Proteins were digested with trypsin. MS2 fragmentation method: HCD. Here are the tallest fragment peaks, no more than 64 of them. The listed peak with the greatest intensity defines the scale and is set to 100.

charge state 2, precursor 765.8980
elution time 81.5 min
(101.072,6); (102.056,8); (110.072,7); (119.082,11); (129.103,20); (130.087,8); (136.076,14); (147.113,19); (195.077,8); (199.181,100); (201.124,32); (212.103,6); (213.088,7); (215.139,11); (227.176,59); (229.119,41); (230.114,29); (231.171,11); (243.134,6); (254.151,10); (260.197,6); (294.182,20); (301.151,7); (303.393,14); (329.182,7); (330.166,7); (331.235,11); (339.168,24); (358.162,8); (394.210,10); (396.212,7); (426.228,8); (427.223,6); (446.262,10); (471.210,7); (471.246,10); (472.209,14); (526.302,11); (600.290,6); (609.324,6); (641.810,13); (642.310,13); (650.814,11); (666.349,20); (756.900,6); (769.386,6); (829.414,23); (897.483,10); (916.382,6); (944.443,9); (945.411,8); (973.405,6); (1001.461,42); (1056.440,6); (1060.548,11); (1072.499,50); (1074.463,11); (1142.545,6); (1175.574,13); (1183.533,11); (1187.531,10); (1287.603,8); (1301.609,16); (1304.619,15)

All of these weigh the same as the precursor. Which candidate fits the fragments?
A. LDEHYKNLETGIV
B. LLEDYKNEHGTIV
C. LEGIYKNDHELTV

Answer: B, LLEDYKNEHGTIV.

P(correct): 99%
Fragment matches: 102.056 -> E immonium; 110.072 -> H immonium; 136.076 -> Y immonium; 199.181 -> a2; 227.176 -> b2; 231.171 -> y2; 358.162 -> internal LED; 471.246 -> b4; 526.302 -> y5; 600.290 -> b10 2+; 641.810 -> b11-H2O 2+; 642.310 -> b11-H2O 2+ isotope; 650.814 -> b11 2+; 769.386 -> y7; 897.483 -> y8; 1060.548 -> y9; 1142.545 -> b9; 1175.574 -> y10; 1304.619 -> y11